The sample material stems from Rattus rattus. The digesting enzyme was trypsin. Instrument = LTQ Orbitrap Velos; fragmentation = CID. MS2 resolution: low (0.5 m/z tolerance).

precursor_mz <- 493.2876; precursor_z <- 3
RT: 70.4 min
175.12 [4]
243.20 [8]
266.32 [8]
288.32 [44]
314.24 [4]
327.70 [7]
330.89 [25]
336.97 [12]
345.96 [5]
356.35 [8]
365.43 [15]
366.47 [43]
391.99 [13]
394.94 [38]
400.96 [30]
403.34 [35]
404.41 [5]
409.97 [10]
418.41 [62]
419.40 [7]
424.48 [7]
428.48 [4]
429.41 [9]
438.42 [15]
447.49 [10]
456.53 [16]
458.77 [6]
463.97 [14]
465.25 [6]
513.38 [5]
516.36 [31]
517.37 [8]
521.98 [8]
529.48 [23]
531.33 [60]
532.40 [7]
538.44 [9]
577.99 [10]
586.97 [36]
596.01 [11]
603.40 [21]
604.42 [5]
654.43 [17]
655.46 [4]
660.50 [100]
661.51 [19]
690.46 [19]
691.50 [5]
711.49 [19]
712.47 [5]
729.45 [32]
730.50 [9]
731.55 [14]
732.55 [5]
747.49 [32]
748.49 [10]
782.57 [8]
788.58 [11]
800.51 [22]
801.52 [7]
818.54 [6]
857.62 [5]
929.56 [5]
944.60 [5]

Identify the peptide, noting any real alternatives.
(+304.21)-LLEAGSSLDLR
How sure: 99%

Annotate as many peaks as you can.
y1 at 175.12, y2 at 288.32, y3 at 403.34, y4 at 516.36, y5 at 603.40, y6 at 690.46, y6^2 at 345.96, y7 at 747.49, y8 at 818.54, y8^2 at 409.97, b1 at 418.41, b3 at 660.50, b4 at 731.55, b4^2 at 366.47, b5 at 788.58, b5^2 at 394.94, b6^2 at 438.42, b8^2 at 538.44, b9^2 at 596.01, y6-18^2 at 336.97, y7-18^2 at 365.43, y8-18 at 800.51, y8-18^2 at 400.96, y9-18 at 929.56, y10-18^2 at 521.98, b2-18 at 513.38, b6-18 at 857.62, b6-18^2 at 429.41, b7-18 at 944.60, b8-18^2 at 529.48, b9-18^2 at 586.97, y3 M+1 at 404.41, b1 M+1 at 419.40, y4 M+1 at 517.37, y5 M+1 at 604.42, b3 M+1 at 661.51, y6 M+1 at 691.50, b4 M+1 at 732.55, y7 M+1 at 748.49

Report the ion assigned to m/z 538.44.
That's b8^2 at m/z 538.44, in other words the first 8 residues (LLEAGSSL), charge 2+.

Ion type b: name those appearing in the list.
b1, b3, b4, b5, b6, b8 and b9.

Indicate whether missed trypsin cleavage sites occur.
No site was missed.

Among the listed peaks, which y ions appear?
y1, y2, y3, y4, y5, y6, y7 and y8.